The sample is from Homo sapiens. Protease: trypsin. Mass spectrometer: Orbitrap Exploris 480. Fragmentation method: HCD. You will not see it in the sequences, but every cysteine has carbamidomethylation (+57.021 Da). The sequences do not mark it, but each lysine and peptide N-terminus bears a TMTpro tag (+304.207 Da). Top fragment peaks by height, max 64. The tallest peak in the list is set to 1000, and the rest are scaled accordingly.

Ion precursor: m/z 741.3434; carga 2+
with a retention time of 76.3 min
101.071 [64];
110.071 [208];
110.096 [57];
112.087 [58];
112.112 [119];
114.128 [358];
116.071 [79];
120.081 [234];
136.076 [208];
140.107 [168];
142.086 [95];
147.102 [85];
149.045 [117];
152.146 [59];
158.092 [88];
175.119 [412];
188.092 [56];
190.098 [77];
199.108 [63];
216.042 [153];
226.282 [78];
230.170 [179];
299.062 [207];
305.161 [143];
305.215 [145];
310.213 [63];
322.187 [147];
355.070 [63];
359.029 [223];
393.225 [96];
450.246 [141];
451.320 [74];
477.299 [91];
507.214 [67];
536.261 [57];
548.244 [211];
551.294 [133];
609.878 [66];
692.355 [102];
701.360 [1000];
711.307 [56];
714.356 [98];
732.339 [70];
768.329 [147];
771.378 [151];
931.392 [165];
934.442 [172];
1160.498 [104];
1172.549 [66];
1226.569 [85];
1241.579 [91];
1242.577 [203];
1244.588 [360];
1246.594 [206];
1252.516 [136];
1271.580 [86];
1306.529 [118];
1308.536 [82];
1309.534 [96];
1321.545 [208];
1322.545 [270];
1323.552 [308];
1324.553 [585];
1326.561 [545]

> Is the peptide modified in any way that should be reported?
Yes, specifically phosphorylation on Y1.

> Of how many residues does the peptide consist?
9 amino acid residues.

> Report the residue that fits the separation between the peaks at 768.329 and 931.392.
Gap 163.063: tyrosine (Y), residue mass 163.063.

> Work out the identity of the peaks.
y1 +R 175.119; y2 +F 322.187; y3 +A 393.225; y4 +G 450.246; y5 +T 551.294; y6 +Y 714.356; y7 +G 771.378; y8 +Y 934.442; b1 +Y(ph) 548.244; b2 +Y 711.307; b3 +G 768.329; b4 +Y 931.392; b7 +TGA 1160.498; y1-NH3 158.092; y2-NH3 305.161; prec-H3PO4++ 692.355; prec-H2O++ 732.339; R-NH3 immonium 112.087; F immonium 120.081; Y immonium 136.076; Y(ph) immonium 216.042; cleaved tag 305.215

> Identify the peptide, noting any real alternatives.
Y(ph)YGYTGAFR
Assignment confidence: almost certain

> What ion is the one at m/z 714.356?
The ion at m/z 714.356 is y6, corresponding to the last 6 residues (YTGAFR), charge 1+.